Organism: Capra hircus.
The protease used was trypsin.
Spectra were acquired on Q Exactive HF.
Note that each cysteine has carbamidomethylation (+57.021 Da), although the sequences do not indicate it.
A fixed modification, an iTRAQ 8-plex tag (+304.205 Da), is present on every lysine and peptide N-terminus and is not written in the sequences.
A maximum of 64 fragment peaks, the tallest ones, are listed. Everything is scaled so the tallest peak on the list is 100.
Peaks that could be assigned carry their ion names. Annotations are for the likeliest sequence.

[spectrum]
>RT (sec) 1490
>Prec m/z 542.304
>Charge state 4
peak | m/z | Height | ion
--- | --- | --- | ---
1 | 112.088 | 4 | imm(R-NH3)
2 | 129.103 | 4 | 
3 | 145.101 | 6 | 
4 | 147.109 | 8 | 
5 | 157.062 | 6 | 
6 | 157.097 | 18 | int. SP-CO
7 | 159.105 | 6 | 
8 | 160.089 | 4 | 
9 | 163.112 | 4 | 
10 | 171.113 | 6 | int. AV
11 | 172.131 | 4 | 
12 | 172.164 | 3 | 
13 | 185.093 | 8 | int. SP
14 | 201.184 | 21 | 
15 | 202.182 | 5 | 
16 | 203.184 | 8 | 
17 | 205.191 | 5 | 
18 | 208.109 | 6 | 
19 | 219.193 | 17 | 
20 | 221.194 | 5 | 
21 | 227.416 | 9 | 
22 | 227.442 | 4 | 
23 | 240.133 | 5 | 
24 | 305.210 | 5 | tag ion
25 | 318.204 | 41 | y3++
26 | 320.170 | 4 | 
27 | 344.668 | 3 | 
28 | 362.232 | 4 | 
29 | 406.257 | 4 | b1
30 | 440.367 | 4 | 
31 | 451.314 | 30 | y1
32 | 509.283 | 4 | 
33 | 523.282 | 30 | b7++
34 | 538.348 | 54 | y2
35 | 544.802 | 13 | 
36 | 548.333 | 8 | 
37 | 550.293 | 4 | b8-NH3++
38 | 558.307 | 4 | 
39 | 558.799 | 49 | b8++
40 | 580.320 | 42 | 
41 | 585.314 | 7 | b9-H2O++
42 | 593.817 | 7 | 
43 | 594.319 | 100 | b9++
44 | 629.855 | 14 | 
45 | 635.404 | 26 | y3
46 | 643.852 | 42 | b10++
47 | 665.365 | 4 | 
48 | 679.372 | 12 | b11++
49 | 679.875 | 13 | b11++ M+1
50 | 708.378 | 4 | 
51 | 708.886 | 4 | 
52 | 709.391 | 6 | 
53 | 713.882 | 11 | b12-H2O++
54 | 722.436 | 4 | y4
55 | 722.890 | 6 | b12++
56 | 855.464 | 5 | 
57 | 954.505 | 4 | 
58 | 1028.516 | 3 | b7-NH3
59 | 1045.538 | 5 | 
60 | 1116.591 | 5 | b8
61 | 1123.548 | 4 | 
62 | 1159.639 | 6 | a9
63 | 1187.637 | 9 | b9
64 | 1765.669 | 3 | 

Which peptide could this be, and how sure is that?
TAERPGEAAVASSPSK
ID confidence: confident, 99%